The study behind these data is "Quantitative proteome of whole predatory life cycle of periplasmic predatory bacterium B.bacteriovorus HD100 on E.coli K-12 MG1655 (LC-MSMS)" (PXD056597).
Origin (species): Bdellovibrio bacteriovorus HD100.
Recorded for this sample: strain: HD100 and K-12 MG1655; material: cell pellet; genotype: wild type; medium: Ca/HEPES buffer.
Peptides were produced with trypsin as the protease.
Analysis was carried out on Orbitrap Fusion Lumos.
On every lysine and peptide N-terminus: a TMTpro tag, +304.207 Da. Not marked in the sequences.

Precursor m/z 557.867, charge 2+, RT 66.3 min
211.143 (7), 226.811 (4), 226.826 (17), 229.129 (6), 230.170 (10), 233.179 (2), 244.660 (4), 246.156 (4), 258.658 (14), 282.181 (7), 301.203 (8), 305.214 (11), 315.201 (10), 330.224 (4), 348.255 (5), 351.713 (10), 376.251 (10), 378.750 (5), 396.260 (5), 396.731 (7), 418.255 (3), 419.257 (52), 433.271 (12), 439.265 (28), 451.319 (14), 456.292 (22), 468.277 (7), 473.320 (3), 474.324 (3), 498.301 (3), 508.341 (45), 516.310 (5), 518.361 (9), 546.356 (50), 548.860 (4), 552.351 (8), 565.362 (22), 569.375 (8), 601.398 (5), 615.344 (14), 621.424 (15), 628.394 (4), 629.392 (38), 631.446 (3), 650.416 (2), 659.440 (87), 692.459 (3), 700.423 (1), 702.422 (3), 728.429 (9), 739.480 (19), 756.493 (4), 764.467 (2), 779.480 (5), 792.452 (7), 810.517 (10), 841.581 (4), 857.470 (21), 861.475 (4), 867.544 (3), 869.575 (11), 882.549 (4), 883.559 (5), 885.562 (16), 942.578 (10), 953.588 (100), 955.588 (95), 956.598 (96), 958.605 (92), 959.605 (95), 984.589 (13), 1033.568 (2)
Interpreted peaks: y(2) +AR = 246.156, y(4) +PI = 456.292, y(5) +L = 569.375, y(7) +GI = 739.480, b(1) +A = 376.251, b(2) +G = 433.271, b(3) +I = 546.356, b(4) +L = 659.440, b(5) +P = 756.493, b(6) +I = 869.575, y(2)-17 = 229.129, y(4)-17 = 439.265, y(5)-17 = 552.351, a(1) = 348.255, a(3) = 518.361, a(4) = 631.446, a(6) = 841.581, precursor-18^2+ = 548.860, int. PIA = 282.181, whole tag = 305.214
Match: AGILPIAR
Posterior probability: 99%
Chemical formula: C45[13C]7H92N12[15N]2O12
Calculated monoisotopic mass: 1113.7195 Da
Share of listed intensity explained: 25%
Bond coverage: 6 of 7
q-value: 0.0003
Likely also present: NPLYSTAIGK, charge 3, m/z 558.00; its peaks: y(1) = 451.319, y(2) = 508.341, b(2) = 516.310, y(3) = 621.424, b(3) = 629.392, y(4) = 692.459, b(4) = 792.452